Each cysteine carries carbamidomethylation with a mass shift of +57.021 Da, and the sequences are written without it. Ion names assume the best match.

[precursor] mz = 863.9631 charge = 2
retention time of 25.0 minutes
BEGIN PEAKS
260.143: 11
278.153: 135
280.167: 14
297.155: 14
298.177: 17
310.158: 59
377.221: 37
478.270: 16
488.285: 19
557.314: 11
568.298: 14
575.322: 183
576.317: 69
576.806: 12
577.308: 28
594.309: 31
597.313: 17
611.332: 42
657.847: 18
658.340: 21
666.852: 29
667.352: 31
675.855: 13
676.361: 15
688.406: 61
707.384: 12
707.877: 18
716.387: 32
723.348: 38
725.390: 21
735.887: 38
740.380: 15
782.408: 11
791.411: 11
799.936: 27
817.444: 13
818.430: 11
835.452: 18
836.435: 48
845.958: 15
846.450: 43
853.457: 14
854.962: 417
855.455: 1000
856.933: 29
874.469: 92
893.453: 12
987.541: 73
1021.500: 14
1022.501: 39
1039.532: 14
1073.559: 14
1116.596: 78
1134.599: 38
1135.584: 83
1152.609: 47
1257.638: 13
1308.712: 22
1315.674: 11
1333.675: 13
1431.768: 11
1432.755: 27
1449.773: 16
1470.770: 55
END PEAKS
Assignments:
  260.143 y2-H2O+
  278.153 y2+
  280.167 PTV-H2O internal
  298.177 PTV internal
  377.221 y3+
  478.270 y4+
  557.314 y5-H2O+
  568.298 b8-NH3++
  575.322 y5+
  576.806 b8++
  594.309 b3-NH3+
  611.332 b3+
  666.852 b10-H2O++
  667.352 b10-H2O++ iso1
  675.855 b10++
  676.361 b10++ iso1
  688.406 y6+
  716.387 b11-H2O++
  723.348 b4-NH3+
  725.390 b11++
  735.887 y11++
  740.380 b4+
  799.936 y12++
  817.444 y7+
  835.452 b5-H2O+
  836.435 b5-NH3+
  853.457 b5+
  854.962 prec-H2O++
  855.455 prec-NH3++
  874.469 y8+
  893.453 b6-NH3+
  1022.501 b7-NH3+
  1039.532 b7+
  1116.596 y10+
  1134.599 b8-H2O+
  1135.584 b8-NH3+
  1152.609 b8+
  1333.675 b10-NH3+
  1431.768 b11-H2O+
  1432.755 b11-NH3+
  1449.773 b11+
  1470.770 y11+
Peptide: QKK(bio)ELGELPTVMK
Reliability: 0.90
Mass error: -2.4 ppm
Bond coverage: 11 of 12
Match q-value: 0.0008
Protein: Phosphoglucosamine mutase (glmM, Q1D498)

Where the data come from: Organism of origin: Myxococcus xanthus. Experimental condition: material: cells; treatment: biotin 100 µM and cephalexin 35 µg/ml; time: 4 h; medium: 1% CTT liquid medium; extract: streptavidin enrichment of biotinylated proteins, on-bead tryptic digest. The peptides come from proteins digested with trypsin. Tandem mass spectra were obtained on Orbitrap Exploris 480 by means of HCD fragmentation.